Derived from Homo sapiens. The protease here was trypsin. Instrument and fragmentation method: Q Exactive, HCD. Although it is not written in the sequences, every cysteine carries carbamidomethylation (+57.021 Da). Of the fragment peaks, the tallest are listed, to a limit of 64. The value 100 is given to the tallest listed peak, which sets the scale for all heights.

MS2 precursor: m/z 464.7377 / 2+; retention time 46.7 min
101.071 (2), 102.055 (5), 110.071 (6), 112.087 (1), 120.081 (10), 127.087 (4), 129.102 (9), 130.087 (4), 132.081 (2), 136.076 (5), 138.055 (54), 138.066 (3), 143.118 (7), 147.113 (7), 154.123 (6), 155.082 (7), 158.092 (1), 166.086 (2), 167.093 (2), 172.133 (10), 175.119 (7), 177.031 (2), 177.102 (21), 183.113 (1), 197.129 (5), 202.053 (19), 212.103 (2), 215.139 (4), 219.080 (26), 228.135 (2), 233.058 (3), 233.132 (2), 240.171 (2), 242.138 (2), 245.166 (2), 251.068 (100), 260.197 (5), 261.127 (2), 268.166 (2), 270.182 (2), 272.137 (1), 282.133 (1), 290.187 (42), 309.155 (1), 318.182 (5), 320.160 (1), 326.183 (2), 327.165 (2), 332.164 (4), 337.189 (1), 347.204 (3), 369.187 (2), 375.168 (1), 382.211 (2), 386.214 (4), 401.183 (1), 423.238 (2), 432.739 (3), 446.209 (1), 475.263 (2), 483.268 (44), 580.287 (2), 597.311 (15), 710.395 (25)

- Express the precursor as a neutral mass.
  Subtract 1.00728 from the m/z and multiply the result by 2: 927.461 Da.

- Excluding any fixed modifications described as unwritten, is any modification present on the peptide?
  Yes: oxidation on M2.

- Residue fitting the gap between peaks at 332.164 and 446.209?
  The two peaks differ by 114.045; this matches asparagine (N), residue mass 114.043.

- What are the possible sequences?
  #1 AM(ox)LNPPNR (99%)

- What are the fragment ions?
  y4: 483.268
b2: 219.080
y6: 710.395
y5: 597.311
y1: 175.119
b2-CH4SO: 155.082
b3: 332.164
y3: 386.214
precursor-CH4SO++: 432.739
y4++: 242.138
b4-CH4SO: 382.211
b3-CH4SO: 268.166
y5-NH3: 580.287
y3-NH3: 369.187
immonium R-NH3: 112.087
internal M(ox)LN: 375.168
internal NPP: 309.155
y1-NH3: 158.092
b4: 446.209
y2-NH3: 272.137

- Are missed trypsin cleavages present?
  None present.

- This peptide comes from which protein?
  Elafin (PI3, P19957), residues 84 to 91.